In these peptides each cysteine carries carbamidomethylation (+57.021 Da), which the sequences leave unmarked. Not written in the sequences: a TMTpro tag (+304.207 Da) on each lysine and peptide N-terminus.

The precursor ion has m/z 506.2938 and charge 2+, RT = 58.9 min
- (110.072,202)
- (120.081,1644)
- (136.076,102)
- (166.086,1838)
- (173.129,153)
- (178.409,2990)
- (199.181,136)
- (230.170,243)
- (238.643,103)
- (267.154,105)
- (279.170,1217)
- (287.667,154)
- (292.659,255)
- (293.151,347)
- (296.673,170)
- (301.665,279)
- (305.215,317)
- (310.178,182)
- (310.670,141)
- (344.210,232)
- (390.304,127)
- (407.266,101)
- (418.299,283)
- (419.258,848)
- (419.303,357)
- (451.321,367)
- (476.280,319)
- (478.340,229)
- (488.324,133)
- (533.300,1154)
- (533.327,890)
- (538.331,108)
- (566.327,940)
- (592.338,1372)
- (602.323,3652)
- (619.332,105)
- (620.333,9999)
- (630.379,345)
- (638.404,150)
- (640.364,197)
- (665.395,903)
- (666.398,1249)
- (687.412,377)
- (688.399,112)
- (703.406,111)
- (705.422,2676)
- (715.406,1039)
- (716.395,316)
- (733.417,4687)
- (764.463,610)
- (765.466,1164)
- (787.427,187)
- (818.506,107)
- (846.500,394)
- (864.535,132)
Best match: NGGSILF
Confidence: 99%
Mods: only the fixed ones | Molecular formula: C40[13C]7H75N9[15N]2O13 | Calculated mass: 1010.5721 Da | Error: +0.9 ppm | Explained intensity: 68% | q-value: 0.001 | From protein: Lysosomal Pro-X carboxypeptidase (PRCP, P42785) | Observed mass: 1010.573 Da
Fragment annotation:
- (110.072,202) "?"
- (120.081,1644) "immonium F"
- (136.076,102) "?"
- (166.086,1838) "y1"
- (173.129,153) "?"
- (178.409,2990) "?"
- (199.181,136) "?"
- (230.170,243) "?"
- (238.643,103) "?"
- (267.154,105) "?"
- (279.170,1217) "y2"
- (287.667,154) "?"
- (292.659,255) "?"
- (293.151,347) "?"
- (296.673,170) "?"
- (301.665,279) "?"
- (305.215,317) "intact tag"
- (310.178,182) "?"
- (310.670,141) "?"
- (344.210,232) "?"
- (390.304,127) "?"
- (407.266,101) "?"
- (418.299,283) "?"
- (419.258,848) "b1"
- (419.303,357) "?"
- (451.321,367) "?"
- (476.280,319) "b2"
- (478.340,229) "?"
- (488.324,133) "?"
- (533.300,1154) "b3"
- (533.327,890) "?"
- (538.331,108) "?"
- (566.327,940) "?"
- (592.338,1372) "a4"
- (602.323,3652) "b4-H2O"
- (619.332,105) "?"
- (620.333,9999) "b4"
- (630.379,345) "?"
- (638.404,150) "?"
- (640.364,197) "?"
- (665.395,903) "?"
- (666.398,1249) "?"
- (687.412,377) "?"
- (688.399,112) "?"
- (703.406,111) "?"
- (705.422,2676) "a5"
- (715.406,1039) "b5-H2O"
- (716.395,316) "b5-NH3"
- (733.417,4687) "b5"
- (764.463,610) "?"
- (765.466,1164) "?"
- (787.427,187) "?"
- (818.506,107) "a6"
- (846.500,394) "b6"
- (864.535,132) "?"

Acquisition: The sample was obtained from Homo sapiens. Digestion: trypsin. For these measurements the instrument was Orbitrap Fusion Lumos and fragmentation was done by HCD.